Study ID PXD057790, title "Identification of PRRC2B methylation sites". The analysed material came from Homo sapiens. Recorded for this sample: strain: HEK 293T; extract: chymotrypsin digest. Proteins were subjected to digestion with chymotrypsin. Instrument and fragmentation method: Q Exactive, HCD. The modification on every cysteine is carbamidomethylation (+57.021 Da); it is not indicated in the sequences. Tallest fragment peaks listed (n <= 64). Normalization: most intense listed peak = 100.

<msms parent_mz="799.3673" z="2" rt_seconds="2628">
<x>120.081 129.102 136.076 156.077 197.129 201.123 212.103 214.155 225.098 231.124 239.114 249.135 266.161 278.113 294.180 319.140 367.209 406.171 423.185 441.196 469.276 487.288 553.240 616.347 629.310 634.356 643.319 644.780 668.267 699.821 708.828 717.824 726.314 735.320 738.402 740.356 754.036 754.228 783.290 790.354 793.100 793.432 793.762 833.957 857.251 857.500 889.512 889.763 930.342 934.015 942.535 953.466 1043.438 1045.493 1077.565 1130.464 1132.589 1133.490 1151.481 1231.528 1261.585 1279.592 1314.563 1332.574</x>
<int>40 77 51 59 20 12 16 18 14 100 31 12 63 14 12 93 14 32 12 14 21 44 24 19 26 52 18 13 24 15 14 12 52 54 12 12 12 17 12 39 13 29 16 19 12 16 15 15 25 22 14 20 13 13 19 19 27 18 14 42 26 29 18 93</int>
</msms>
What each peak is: imm. F (120.081); imm. Y (136.076); int SI (201.123); int SH (225.098); int HT (239.114); b2-NH3 (249.135); b2 (266.161); y2 (319.140); b3 (367.209); y3 (406.171); y4 (553.240); y5 (668.267); b12-H2O^2 (699.821); b12^2 (708.828); y12-H2O^2 (726.314); y12^2 (735.320); y6 (783.290); precursor-H2O^2 (790.354); y8 (1043.438); b9 (1045.493); y10 (1231.528); b11-H2O (1261.585); b11 (1279.592); y11-H2O (1314.563); y11 (1332.574)
Possible sequences:
- KHTTSIFDDFSHY (prob. 99%)
Calculated monoisotopic mass: 1596.7209 Da
Precursor mass error: -0.5 ppm
Explained intensity: 48%
Bonds covered: 10 of 12
Observed mass: 1596.720 Da
Order not shown by the fragments: T4-S5, I6-F7